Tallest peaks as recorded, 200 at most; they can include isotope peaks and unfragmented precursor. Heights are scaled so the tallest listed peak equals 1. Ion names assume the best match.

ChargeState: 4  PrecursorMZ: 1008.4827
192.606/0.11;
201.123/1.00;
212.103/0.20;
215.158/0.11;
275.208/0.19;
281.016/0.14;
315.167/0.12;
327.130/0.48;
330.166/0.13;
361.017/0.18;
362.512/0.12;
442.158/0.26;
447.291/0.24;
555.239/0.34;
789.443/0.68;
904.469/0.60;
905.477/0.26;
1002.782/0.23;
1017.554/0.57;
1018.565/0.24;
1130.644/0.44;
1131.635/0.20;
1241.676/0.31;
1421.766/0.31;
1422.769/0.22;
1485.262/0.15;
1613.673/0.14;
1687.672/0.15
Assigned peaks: 275.208 is y2 +KK, 447.291 is y4 +TA, 789.443 is y8, 904.469 is y9 +D, 1017.554 is y10 +L, 1130.644 is y11 +L, 1421.766 is y13 +YQ, 201.123 is b2 +SL, 330.166 is b3 +E, 1241.676 is y12-NH3, 212.103 is internal PN, 327.130 is internal DPN, 442.158 is internal DPND, 555.239 is internal PNDID, 905.477 is y9 iso1, 1018.565 is y10 iso1, 1422.769 is y13 iso1
Call: SLEDPNDIDIIEFREEFGDDM(+15.99)IYQLLDGGLDTAKK
Probability: 0.90
Could also be: none
Mods: oxidation on M21
Formula: C176H272N42O64S
Intensity explained: 80%
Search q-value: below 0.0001
Measured neutral mass: 4029.902 Da
Residues whose order the peaks leave open: S1-L2, D4-I22, Y23-Q24, G28-D31, T32-A33

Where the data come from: Species sampled: Chlorobaculum tepidum TLS. The sample: material: whole cell lysate; time: 40 hours post incubation. Proteins were cut into peptides with trypsin. Peptide fragmentation: HCD.